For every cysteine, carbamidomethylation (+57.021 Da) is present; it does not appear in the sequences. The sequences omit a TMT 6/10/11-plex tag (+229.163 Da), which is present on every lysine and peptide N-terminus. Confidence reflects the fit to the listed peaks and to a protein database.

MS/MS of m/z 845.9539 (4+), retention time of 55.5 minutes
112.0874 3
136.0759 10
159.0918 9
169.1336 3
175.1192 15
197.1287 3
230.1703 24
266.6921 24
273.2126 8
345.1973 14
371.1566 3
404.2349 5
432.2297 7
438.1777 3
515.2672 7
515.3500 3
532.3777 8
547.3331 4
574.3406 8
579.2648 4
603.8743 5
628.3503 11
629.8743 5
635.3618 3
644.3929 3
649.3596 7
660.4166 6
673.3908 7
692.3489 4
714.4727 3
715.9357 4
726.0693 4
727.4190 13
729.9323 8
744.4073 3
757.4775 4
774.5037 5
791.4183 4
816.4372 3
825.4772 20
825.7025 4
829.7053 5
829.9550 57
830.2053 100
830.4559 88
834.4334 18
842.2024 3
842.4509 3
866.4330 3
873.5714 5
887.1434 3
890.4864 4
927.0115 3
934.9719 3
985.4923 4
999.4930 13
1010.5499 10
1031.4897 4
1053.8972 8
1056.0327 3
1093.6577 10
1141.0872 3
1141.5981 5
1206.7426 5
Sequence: DSM[Oxidation]IVVWERPASDGGSEILGYVLEKR
Certainty: almost certain, 99%
Chemical formula: C144[13C]8H244N36[15N]2O46S
Error: +0.4 ppm
Intensity explained: 78%
Bond coverage: 16 of 25
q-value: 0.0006
Taxon: Mus musculus
Peak labels: 175.1192 -> y1; 532.3777 -> y2; 266.6921 -> y2++; 774.5037 -> y4; 873.5714 -> y5; 1093.6577 -> y7; 547.3331 -> y7++; 1206.7426 -> y8; 603.8743 -> y8++; 660.4166 -> y9++; 825.4772 -> y13++; 1010.5499 -> y17++; 726.0693 -> y18+++; 345.1973 -> b1; 432.2297 -> b2; 579.2648 -> b3; 692.3489 -> b4; 791.4183 -> b5; 890.4864 -> b6; 866.4330 -> b13++; 1031.4897 -> b17++; 515.3500 -> y2-NH3; 644.3929 -> y3-NH3; 757.4775 -> y4-NH3; 715.9357 -> y10-H2O++; 515.2672 -> b3-CH4SO; 628.3503 -> b4-CH4SO; 727.4190 -> b5-CH4SO; 404.2349 -> a2; 829.9550 -> p-CH4SO++++; 371.1566 -> internal PASD; 112.0874 -> imm R-NH3; 136.0759 -> imm Y; 159.0918 -> imm W; 230.1703 -> intact tag; 830.2053 -> p-CH4SO++++ M+1; 830.4559 -> p-CH4SO++++ M+2

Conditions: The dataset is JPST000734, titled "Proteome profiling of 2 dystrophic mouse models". Species of origin: Mus musculus. For digestion, trypsin was used. Instrument: Q Exactive, HCD.